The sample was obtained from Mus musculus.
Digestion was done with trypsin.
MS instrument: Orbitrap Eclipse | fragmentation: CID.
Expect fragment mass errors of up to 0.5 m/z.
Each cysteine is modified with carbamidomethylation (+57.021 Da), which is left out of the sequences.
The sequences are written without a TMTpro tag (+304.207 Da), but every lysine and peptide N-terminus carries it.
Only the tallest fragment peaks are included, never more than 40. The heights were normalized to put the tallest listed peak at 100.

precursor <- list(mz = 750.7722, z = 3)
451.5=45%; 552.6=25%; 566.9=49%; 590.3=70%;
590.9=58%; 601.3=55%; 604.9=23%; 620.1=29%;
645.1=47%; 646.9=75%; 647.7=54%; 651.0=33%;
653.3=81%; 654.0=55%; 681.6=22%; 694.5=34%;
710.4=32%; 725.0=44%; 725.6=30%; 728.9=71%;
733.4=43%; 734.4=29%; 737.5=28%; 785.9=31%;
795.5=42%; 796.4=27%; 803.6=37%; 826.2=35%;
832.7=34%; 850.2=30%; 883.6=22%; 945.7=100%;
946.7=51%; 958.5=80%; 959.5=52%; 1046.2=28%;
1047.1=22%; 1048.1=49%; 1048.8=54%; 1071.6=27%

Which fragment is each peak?
b6 (945.7); y8^2 (653.3); y5 (958.5); b9^2 (646.9); b10^2 (728.9); b8^2 (590.3); y5 iso1 (959.5); b6 iso1 (946.7); y1 (451.5); b4 (733.4); y4 (795.5); b5 (832.7); y9^2 (710.4); b11^2 (785.9); b12^2 (850.2); y6 (1071.6); y4 iso1 (796.4); y2 (552.6); y7^2 (604.9); y3 (681.6)

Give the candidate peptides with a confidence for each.
LLDSVLPHLYNETK
Conf.: very strong

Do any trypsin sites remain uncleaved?
Missed cleavages: none.

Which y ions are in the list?
y1, y2, y3, y4, y5, y6, y7, y8 and y9.

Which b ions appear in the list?
b4, b5, b6, b8, b9, b10, b11 and b12.

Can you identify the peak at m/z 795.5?
The peak at m/z 795.5 is the ion y4, which here means the last 4 residues (NETK), charge 1+.